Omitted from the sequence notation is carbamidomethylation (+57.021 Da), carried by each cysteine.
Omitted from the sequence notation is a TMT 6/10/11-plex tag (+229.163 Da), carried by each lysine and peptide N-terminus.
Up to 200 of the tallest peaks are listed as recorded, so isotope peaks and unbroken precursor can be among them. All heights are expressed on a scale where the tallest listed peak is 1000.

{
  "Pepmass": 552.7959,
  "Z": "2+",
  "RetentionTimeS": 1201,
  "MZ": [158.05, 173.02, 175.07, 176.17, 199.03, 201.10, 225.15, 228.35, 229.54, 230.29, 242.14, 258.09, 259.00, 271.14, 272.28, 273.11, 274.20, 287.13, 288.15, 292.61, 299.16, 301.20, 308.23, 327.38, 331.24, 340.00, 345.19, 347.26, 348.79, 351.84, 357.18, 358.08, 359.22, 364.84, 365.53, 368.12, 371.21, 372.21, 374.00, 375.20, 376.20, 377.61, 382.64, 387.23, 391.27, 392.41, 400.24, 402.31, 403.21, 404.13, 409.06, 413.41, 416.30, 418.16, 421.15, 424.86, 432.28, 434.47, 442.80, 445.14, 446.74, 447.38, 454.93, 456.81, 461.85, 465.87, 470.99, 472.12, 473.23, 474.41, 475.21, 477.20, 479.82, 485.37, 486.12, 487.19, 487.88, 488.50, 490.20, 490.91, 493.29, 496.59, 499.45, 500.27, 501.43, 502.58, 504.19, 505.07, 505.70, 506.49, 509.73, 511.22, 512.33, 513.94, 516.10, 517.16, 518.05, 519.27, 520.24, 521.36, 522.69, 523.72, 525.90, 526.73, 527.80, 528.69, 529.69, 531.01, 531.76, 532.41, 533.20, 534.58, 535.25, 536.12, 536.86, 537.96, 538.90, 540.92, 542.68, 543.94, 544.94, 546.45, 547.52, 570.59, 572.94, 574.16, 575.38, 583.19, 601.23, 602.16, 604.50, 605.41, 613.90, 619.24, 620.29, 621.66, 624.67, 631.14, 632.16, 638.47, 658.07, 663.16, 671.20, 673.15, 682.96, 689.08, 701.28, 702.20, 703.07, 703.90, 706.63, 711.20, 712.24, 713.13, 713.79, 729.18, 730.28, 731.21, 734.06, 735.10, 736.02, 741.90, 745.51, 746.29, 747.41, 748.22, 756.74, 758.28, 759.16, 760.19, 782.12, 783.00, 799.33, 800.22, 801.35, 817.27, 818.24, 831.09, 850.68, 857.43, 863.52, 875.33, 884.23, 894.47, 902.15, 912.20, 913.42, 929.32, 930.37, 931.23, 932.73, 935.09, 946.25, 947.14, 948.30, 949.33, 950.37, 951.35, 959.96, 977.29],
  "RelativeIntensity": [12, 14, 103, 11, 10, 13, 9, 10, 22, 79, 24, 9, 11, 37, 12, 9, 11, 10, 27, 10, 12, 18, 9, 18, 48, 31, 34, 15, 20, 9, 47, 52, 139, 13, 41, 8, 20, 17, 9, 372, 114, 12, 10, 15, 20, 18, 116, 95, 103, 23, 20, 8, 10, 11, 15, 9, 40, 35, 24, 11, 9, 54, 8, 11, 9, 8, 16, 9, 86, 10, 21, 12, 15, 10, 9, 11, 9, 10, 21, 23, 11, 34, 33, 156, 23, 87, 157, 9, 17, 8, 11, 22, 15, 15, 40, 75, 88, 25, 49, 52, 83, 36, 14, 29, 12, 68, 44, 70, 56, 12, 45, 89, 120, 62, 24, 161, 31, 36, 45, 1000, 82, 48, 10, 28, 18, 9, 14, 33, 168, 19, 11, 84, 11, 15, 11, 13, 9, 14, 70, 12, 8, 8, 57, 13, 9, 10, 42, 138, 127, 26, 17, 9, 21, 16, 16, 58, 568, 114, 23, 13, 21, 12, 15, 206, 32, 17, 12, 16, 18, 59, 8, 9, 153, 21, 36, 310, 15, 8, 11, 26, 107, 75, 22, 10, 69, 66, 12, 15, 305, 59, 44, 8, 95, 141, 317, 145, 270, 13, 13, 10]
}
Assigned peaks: [(175.07, "y1"), (271.14, "y2-NH3"), (288.15, "y2"), (331.24, "a1"), (357.18, "y3-H2O"), (359.22, "b1"), (375.20, "y3"), (376.20, "y3 13C"), (473.23, "b2"), (474.41, "b2 13C"), (504.19, "y4"), (505.07, "y4 13C"), (543.94, "precursor-H2O^2"), (583.19, "b3-H2O"), (601.23, "b3"), (602.16, "b3 13C"), (712.24, "b4-H2O"), (730.28, "b4"), (731.21, "b4 13C"), (746.29, "y6"), (747.41, "y6 13C"), (799.33, "b5-H2O"), (817.27, "b5"), (818.24, "b5 13C"), (930.37, "b6"), (931.23, "b6 13C")]
Matches:
  ENQESLR (confidence 99%)
PTMs: only the fixed ones
Formula: C42[13C]4H78N13[15N]O17
Calculated monoisotopic mass: 1103.5774 Da
Mass error: -0.1 ppm
Matched intensity: 41%
Cleavages seen: 6 of 6
Species: Mus musculus
Neutral mass: 1103.577 Da
Stretches of unproven order: none

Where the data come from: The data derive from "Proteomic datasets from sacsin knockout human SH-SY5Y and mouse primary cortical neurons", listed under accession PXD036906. The sample comes from Mus musculus. The protease here was trypsin. Fragmentation | CID. Fragments were measured at unit resolution, so match them within 0.5 m/z.